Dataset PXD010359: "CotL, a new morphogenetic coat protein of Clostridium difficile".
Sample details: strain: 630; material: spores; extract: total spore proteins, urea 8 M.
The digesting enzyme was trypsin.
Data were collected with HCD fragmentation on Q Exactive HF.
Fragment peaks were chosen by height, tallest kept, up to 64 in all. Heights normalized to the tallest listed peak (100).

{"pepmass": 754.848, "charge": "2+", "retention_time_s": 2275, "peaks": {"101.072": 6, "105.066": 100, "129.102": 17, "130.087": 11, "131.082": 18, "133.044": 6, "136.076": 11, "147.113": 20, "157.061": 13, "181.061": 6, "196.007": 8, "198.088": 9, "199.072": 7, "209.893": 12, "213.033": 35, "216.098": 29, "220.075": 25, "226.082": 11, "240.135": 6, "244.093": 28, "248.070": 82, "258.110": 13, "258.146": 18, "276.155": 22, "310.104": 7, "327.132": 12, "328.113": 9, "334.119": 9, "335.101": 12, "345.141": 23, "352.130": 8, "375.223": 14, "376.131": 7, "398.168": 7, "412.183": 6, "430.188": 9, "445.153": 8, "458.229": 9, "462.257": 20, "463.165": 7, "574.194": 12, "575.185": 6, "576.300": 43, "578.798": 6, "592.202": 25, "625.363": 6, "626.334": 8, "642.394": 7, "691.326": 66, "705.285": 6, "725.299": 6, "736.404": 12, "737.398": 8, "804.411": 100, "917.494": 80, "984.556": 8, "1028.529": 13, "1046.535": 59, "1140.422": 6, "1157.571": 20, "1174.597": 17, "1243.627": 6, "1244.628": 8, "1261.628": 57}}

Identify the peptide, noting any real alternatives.
SC(+57.02)SQEILDNSVEK (0.99)

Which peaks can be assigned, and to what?
Q immonium = 101.072; y1-H2O = 129.102; y1-NH3 = 130.087; C(cam) immonium = 133.044; y1 = 147.113; internal SQ-H2O = 198.088; internal SQ = 216.098; a2 = 220.075; b2 = 248.070; internal QE = 258.110; y2-H2O = 258.146; y2 = 276.155; internal SQE-H2O = 327.132; b3 = 335.101; internal SQE = 345.141; y3 = 375.223; internal C(+57.02)SQ = 376.131; b4-H2O = 445.153; internal SQEI = 458.229; y4 = 462.257; b4 = 463.165; b5-H2O = 574.194; y5 = 576.300; y10-H2O(2+) = 578.798; b5 = 592.202; y6 = 691.326; b6 = 705.285; y7 = 804.411; y8 = 917.494; y9-H2O = 1028.529; y9 = 1046.535; y10-NH3 = 1157.571; y10 = 1174.597; y11-H2O = 1243.627; y11-H2O M+1 = 1244.628; y11 = 1261.628

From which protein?
N-carbamoyl-L-amino acid hydrolase (CD630_20270, Q187Z4), residues 284 to 296.

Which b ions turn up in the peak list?
b2, b3, b4, b5 and b6.